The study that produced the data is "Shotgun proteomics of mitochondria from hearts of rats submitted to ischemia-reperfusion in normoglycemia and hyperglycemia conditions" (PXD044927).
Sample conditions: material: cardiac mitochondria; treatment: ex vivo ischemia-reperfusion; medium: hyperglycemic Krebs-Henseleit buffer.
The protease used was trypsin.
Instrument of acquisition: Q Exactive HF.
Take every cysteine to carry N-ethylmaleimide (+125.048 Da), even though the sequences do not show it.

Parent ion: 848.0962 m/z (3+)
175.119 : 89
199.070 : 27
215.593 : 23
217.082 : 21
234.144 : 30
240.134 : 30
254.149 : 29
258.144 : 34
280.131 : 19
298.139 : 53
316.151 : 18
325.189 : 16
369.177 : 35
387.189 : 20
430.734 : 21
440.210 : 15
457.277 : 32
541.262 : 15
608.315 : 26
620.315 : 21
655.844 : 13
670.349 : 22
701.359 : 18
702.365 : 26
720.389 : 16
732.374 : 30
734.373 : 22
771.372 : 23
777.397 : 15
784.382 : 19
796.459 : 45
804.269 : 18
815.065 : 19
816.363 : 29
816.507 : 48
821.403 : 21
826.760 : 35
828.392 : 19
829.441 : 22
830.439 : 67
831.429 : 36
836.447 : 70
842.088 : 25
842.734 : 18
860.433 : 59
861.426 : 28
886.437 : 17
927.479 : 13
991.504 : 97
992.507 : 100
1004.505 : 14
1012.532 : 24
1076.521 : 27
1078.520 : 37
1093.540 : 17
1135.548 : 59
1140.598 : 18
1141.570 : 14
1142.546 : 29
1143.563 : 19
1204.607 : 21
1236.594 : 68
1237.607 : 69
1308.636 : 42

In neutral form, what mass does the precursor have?
Using (m/z − 1.00728) × 3, the mass is 2541.267 Da.

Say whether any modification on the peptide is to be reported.
Yes, list oxidation on M20.

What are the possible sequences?
VSAVNHYGKGEPVQSEPVKM(ox)VDR, 99%

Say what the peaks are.
y1 175.119, b3-H2O 240.134, b3 258.144, y7²⁺ 430.734, int(PVQSE) 541.262, b6 608.315, b12²⁺ 620.315, b7 771.372, b15²⁺ 777.397, y7-CH4SO 796.459, y22³⁺ 815.065, precursor-CH4SO³⁺ 826.760, b8 828.392, precursor-H2O³⁺ 842.088, y16²⁺ 886.437, y9-CH4SO 1012.532, y9 1076.521, y19²⁺ 1093.540, y10-CH4SO 1140.598, b11 1142.546, y10 1204.607